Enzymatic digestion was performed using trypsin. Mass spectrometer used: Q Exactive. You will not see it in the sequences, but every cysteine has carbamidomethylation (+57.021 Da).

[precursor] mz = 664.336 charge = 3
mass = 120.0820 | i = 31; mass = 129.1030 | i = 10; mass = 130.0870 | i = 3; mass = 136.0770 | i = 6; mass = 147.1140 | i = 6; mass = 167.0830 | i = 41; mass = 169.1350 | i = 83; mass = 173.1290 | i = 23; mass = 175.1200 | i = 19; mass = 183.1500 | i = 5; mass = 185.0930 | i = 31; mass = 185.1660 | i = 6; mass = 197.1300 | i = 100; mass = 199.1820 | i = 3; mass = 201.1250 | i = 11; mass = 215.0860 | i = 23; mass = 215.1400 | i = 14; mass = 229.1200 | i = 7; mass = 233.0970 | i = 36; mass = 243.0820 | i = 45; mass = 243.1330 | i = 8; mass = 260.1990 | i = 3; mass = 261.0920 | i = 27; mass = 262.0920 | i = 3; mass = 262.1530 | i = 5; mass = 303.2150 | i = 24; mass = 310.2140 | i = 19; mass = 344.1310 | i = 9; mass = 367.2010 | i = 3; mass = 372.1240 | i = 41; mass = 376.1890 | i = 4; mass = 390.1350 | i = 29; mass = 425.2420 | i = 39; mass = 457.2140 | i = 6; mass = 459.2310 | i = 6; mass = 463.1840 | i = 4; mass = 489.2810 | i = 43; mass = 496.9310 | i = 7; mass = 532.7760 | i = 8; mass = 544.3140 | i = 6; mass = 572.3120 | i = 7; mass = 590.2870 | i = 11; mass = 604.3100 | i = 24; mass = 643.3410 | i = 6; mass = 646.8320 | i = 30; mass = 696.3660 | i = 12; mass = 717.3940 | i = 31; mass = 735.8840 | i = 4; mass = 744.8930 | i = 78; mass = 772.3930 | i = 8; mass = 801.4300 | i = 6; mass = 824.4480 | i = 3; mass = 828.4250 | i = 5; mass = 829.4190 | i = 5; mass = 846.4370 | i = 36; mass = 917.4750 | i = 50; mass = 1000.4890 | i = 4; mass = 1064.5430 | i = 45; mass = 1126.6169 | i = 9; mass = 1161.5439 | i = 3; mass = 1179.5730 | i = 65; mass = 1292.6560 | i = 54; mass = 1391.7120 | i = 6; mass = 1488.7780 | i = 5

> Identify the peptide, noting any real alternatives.
EMEIPVIDFAELDGEKR, 99%

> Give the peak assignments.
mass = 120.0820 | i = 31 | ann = imm F; mass = 129.1030 | i = 10 | ann = n/a; mass = 130.0870 | i = 3 | ann = n/a; mass = 136.0770 | i = 6 | ann = n/a; mass = 147.1140 | i = 6 | ann = n/a; mass = 167.0830 | i = 41 | ann = n/a; mass = 169.1350 | i = 83 | ann = internal PV-CO; mass = 173.1290 | i = 23 | ann = n/a; mass = 175.1200 | i = 19 | ann = y1; mass = 183.1500 | i = 5 | ann = n/a; mass = 185.0930 | i = 31 | ann = n/a; mass = 185.1660 | i = 6 | ann = n/a; mass = 197.1300 | i = 100 | ann = internal PV; mass = 199.1820 | i = 3 | ann = n/a; mass = 201.1250 | i = 11 | ann = internal ID-CO; mass = 215.0860 | i = 23 | ann = n/a; mass = 215.1400 | i = 14 | ann = internal EI-CO; mass = 229.1200 | i = 7 | ann = internal ID; mass = 233.0970 | i = 36 | ann = a2; mass = 243.0820 | i = 45 | ann = b2-H2O; mass = 243.1330 | i = 8 | ann = internal EI; mass = 260.1990 | i = 3 | ann = n/a; mass = 261.0920 | i = 27 | ann = b2; mass = 262.0920 | i = 3 | ann = n/a; mass = 262.1530 | i = 5 | ann = n/a; mass = 303.2150 | i = 24 | ann = y2; mass = 310.2140 | i = 19 | ann = internal IPV; mass = 344.1310 | i = 9 | ann = n/a; mass = 367.2010 | i = 3 | ann = n/a; mass = 372.1240 | i = 41 | ann = b3-H2O; mass = 376.1890 | i = 4 | ann = internal IDF; mass = 390.1350 | i = 29 | ann = b3; mass = 425.2420 | i = 39 | ann = internal PVID; mass = 457.2140 | i = 6 | ann = n/a; mass = 459.2310 | i = 6 | ann = n/a; mass = 463.1840 | i = 4 | ann = internal DFAE; mass = 489.2810 | i = 43 | ann = y4; mass = 496.9310 | i = 7 | ann = n/a; mass = 532.7760 | i = 8 | ann = y9²⁺; mass = 544.3140 | i = 6 | ann = n/a; mass = 572.3120 | i = 7 | ann = internal PVIDF; mass = 590.2870 | i = 11 | ann = y10²⁺; mass = 604.3100 | i = 24 | ann = y5; mass = 643.3410 | i = 6 | ann = n/a; mass = 646.8320 | i = 30 | ann = y11²⁺; mass = 696.3660 | i = 12 | ann = y12²⁺; mass = 717.3940 | i = 31 | ann = y6; mass = 735.8840 | i = 4 | ann = y13-H2O²⁺; mass = 744.8930 | i = 78 | ann = y13²⁺; mass = 772.3930 | i = 8 | ann = n/a; mass = 801.4300 | i = 6 | ann = y14²⁺; mass = 824.4480 | i = 3 | ann = n/a; mass = 828.4250 | i = 5 | ann = y7-H2O; mass = 829.4190 | i = 5 | ann = n/a; mass = 846.4370 | i = 36 | ann = y7; mass = 917.4750 | i = 50 | ann = y8; mass = 1000.4890 | i = 4 | ann = n/a; mass = 1064.5430 | i = 45 | ann = y9; mass = 1126.6169 | i = 9 | ann = n/a; mass = 1161.5439 | i = 3 | ann = n/a; mass = 1179.5730 | i = 65 | ann = y10; mass = 1292.6560 | i = 54 | ann = y11; mass = 1391.7120 | i = 6 | ann = n/a; mass = 1488.7780 | i = 5 | ann = y13

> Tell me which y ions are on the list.
y1, y2, y4, y5, y6, y7, y8, y9, y10, y11, y12, y13 and y14.

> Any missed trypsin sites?
n = 1; after K16.